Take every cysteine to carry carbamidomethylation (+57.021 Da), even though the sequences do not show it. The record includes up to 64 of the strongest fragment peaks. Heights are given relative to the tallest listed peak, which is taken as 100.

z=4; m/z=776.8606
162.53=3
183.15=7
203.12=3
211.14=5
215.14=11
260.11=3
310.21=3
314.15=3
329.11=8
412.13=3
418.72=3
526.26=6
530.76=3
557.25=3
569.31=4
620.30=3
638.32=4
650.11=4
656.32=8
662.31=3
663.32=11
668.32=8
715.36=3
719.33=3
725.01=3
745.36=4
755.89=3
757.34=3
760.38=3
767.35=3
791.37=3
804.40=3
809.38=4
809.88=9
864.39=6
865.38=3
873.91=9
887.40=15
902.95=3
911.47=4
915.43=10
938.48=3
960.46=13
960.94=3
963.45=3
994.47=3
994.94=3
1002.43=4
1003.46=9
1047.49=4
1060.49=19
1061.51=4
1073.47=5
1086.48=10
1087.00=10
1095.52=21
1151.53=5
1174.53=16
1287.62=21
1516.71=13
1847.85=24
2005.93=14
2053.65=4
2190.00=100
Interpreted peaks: 526.26 y(4), 663.32 y(5), 887.40 y(7), 1002.43 y(8), 1073.47 y(9), 1174.53 y(10), 1287.62 y(11), 1516.71 y(13), 809.38 y(14)++, 873.91 y(15)++, 1847.85 y(16), 2005.93 y(18), 1003.46 y(18)++, 2190.00 y(20), 1095.52 y(20)++, 557.25 b(6), 656.32 b(7), 915.43 b(9), 865.38 y(15)-NH3++, 994.94 y(18)-NH3++, 1086.48 y(20)-H2O++, 1087.00 y(20)-NH3++, 329.11 b(4)-H2O, 638.32 b(7)-H2O, 994.47 b(10)-H2O, 183.15 PI-CO internal, 211.14 PI internal, 215.14 LT internal, 260.11 MQ internal, 310.21 PIV internal, 569.31 PIVMQ internal
Candidate sequences:
#1 DGSSPIVMQPSSATETTQLTADSHHTSYR - 99%
Molecular formula: C128H202N38O50S | Matched intensity: 72% | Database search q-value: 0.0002

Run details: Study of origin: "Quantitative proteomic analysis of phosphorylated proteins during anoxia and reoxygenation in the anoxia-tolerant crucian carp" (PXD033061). The biological source of the sample is Carassius carassius. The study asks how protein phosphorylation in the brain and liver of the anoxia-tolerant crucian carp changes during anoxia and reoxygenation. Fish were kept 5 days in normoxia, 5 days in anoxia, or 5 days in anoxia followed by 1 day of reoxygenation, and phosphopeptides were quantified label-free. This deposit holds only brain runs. Experimental condition: material: brain; extract: phosphopeptides (TiO2 enrichment). For digestion, trypsin was used. Run on Q Exactive.